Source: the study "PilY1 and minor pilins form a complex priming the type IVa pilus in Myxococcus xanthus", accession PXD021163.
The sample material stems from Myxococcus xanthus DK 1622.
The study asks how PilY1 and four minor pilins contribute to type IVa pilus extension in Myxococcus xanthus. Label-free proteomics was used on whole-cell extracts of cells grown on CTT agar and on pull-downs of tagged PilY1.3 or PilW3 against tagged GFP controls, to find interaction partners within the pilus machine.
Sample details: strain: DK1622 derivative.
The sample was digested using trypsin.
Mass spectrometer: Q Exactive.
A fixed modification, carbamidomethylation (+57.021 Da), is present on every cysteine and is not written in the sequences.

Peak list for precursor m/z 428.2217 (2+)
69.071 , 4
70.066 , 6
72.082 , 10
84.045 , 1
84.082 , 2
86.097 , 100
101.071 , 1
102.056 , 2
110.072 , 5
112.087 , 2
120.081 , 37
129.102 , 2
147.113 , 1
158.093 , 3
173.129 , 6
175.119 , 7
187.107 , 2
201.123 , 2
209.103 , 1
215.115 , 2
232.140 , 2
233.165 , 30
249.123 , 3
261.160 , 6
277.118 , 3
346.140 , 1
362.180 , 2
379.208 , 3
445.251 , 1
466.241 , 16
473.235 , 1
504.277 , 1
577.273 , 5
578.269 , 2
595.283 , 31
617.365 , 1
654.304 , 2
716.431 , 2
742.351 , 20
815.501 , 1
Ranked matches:
- IFESFGR (high)
Mods: none
Error: +0.2 ppm
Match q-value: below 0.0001
Source protein: Glu/Leu/Phe/Val dehydrogenase family protein (MXAN_1074, Q1DDD9)
Precursor neutral mass: 854.429 Da
Fragment assignments:
84.045  immonium E-H2O
86.097  immonium L/I
102.056  immonium E
112.087  immonium R-NH3
120.081  immonium F
158.093  y_1-NH3
175.119  y_1
215.115  y_2-NH3
232.140  y_2
233.165  a_2
249.123  int(FE-CO)
261.160  b_2
277.118  int(FE)
362.180  y_3-NH3
379.208  y_3
466.241  y_4
577.273  y_5-H2O
595.283  y_5
742.351  y_6
Likely co-fragmented peptide: AGEAHVVLSLER (3+, m/z 427.57): y_4 504.277, y_5 617.365, y_6 716.431, y_7 815.501